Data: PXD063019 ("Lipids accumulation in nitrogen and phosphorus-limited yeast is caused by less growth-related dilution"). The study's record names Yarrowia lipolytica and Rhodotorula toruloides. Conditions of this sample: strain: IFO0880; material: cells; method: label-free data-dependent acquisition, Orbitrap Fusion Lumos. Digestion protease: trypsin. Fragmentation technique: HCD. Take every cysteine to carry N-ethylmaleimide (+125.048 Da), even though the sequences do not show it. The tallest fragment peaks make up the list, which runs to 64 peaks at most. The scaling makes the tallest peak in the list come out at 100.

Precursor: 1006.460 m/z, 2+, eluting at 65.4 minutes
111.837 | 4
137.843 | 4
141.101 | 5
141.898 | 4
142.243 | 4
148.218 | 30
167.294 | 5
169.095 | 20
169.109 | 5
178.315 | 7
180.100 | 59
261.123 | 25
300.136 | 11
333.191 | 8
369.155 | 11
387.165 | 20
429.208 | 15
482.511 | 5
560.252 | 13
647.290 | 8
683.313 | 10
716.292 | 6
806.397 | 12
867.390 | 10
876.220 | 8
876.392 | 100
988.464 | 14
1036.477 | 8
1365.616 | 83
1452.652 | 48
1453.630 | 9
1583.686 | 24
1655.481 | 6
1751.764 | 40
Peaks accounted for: PA-CO internal at 141.101, PA internal at 169.095, b2 at 261.123, PAM internal at 300.136, y2 at 333.191, PAMS internal at 387.165, b4 at 429.208, b5 at 560.252, b6 at 647.290, y12 2+ at 683.313, y7 at 806.397, y16-H2O 2+ at 867.390, y16 2+ at 876.392, y9 at 1036.477, y12 at 1365.616, y13 at 1452.652, y14 at 1583.686, y16 at 1751.764
Best candidate: LM(ox)PAMSPTMTEGSISEWK (90%)
PTMs: oxidation on M2
Formula: C86H138N20O29S3
Calculated monoisotopic mass: 2010.9101 Da
Share of listed intensity explained: 72%
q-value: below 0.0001
Cleavage: one end was not made by the enzyme
Residues whose order the peaks leave open: L1-M2, P3-A4, P7-M9, T10-E11, G12-E16, W17-K18